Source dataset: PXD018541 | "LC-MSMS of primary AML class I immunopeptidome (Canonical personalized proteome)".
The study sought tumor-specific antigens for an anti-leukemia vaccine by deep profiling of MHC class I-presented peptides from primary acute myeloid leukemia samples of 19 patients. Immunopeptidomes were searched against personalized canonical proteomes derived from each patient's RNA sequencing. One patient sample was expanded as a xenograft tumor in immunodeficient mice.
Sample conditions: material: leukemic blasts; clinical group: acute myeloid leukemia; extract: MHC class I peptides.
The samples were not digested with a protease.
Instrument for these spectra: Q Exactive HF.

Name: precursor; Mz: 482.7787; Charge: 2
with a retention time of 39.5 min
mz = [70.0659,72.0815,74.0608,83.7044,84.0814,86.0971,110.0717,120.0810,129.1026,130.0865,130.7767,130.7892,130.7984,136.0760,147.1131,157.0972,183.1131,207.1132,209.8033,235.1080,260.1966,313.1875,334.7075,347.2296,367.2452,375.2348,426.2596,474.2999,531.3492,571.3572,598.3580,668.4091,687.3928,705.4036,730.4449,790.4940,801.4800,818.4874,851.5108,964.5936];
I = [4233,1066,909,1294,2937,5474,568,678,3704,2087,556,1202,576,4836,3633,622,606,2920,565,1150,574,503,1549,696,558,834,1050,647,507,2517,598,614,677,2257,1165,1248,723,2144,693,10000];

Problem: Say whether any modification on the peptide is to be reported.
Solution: Modifications to report: none.

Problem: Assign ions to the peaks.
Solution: 86.0971 is L/I immonium; 136.0760 is Y immonium; 129.1026 is y1-H2O; 147.1131 is y1; 84.0814 is K-NH3 immonium; 207.1132 is a2; 130.0865 is y1-NH3; 730.4449 is y7; 235.1080 is b2; 72.0815 is V immonium; 74.0608 is T immonium; 801.4800 is y8; 347.2296 is y3; 531.3492 is y5; 313.1875 is AQL internal

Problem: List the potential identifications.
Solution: YAAQLAVTK 99%

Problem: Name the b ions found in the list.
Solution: b2.